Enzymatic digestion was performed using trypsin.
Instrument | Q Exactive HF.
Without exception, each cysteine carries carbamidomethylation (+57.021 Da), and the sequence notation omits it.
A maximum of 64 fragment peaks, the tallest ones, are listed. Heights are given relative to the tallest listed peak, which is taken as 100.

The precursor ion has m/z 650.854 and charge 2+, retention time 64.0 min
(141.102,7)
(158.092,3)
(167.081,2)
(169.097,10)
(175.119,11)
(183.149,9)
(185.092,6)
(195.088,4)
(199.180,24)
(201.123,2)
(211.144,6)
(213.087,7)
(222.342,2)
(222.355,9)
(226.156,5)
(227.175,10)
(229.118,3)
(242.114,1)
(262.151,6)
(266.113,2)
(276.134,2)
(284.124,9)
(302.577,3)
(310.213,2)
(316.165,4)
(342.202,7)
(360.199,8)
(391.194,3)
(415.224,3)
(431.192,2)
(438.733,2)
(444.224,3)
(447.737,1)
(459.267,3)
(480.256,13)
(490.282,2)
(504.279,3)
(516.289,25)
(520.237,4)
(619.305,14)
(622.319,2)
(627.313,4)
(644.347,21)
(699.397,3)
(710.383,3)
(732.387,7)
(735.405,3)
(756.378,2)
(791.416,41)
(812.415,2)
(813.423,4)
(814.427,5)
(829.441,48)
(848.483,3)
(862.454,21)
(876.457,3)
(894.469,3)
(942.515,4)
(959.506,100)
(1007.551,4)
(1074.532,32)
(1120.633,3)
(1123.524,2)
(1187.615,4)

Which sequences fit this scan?
1. ILDPAFQGVGQR [99%]

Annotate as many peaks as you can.
959.506 is y9 | 791.416 is y7 | 1074.532 is y10 | 516.289 is y5 | 199.180 is a2 | 862.454 is y8 | 644.347 is y6 | 480.256 is y9(2+) | 175.119 is y1 | 169.097 is int. PA | 227.175 is b2 | 284.124 is int. DPA | 360.199 is y3 | 213.087 is int. DP | 342.202 is b3 | 141.102 is int. PA-CO | 185.092 is int. DP-CO | 1187.615 is y11 | 316.165 is int. PAF | 444.224 is int. PAFQ | 459.267 is y4 | 158.092 is y1-NH3 | 229.118 is int. LD | 431.192 is int. DPAF | 201.123 is int. LD-CO | 276.134 is int. FQ

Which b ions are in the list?
b2 and b3.

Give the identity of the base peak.
Identity of m/z 959.506: y9 - the last 9 residues (PAFQGVGQR), charge 1+.

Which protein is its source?
Villin-2 (KK1_006290, A0A151U2W9), residues 7 to 18.